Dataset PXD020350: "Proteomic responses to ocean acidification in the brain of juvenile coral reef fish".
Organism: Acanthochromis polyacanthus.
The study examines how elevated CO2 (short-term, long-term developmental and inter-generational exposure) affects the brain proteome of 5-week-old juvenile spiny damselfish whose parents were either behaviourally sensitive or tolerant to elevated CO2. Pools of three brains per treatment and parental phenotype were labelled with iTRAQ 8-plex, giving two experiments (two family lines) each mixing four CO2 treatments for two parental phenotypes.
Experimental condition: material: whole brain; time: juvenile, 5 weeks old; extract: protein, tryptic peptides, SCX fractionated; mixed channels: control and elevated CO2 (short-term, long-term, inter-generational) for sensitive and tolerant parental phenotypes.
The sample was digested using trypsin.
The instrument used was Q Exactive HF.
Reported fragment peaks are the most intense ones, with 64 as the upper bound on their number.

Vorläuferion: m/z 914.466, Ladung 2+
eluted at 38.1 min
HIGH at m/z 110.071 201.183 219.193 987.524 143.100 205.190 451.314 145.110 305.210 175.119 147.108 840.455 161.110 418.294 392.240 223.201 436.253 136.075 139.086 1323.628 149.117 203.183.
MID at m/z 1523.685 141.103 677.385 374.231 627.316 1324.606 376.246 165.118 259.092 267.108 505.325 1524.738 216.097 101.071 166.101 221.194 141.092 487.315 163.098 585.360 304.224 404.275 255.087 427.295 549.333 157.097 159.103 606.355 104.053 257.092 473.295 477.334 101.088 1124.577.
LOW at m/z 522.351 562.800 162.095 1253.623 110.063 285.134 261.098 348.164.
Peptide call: [+304.2054]-MLGAYFHEVSQLE
Match confidence: 99%
Formula: C76[13C]7H126N19[15N]O24S | Explained intensity: 27% | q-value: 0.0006 | Species: Acanthochromis polyacanthus | Precursor neutral mass: 1826.917 Da
Peaks accounted for: {"436.253": "b1 +[+304.2054]-M", "549.333": "b2 +L", "606.355": "b3 +G", "677.385": "b4 +A", "840.455": "b5 +Y", "987.524": "b6 +F", "1124.577": "b7 +H", "562.800": "b7^2", "1253.623": "b8 +E", "627.316": "b8^2", "101.071": "imm. Q", "104.053": "imm. M", "110.071": "imm. H", "136.075": "imm. Y", "305.210": "cleaved tag"}